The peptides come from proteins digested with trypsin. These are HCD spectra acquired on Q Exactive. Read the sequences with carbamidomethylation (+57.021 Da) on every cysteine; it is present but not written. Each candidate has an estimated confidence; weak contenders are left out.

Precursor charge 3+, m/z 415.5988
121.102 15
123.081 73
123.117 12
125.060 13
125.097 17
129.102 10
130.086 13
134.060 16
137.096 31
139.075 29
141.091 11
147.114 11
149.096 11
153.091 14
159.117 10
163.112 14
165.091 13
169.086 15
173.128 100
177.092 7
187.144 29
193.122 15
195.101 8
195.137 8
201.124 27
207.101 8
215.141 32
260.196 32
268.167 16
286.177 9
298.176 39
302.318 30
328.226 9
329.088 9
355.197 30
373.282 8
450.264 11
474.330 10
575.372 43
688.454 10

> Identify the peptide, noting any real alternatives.
SIATLAITTLLK
Est. probability: 0.99

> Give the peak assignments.
* 129.102 = y(1)-H2O
* 130.086 = y(1)-NH3
* 147.114 = y(1)
* 173.128 = a(2)
* 187.144 = y(3)++
* 201.124 = b(2)
* 260.196 = y(2)
* 268.167 = internal IAT-H2O
* 286.177 = internal IAT
* 328.226 = internal TLL
* 355.197 = b(4)-H2O
* 373.282 = y(3)
* 474.330 = y(4)
* 575.372 = y(5)
* 688.454 = y(6)

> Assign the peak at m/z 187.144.
The peak at m/z 187.144 comes from y(3)++, that is, the last 3 residues (LLK), charge 2+.

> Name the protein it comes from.
Coatomer subunit gamma-2 (Copg2, Q9QXK3), residues 339 to 350; it is shared, with other genes numbering 1.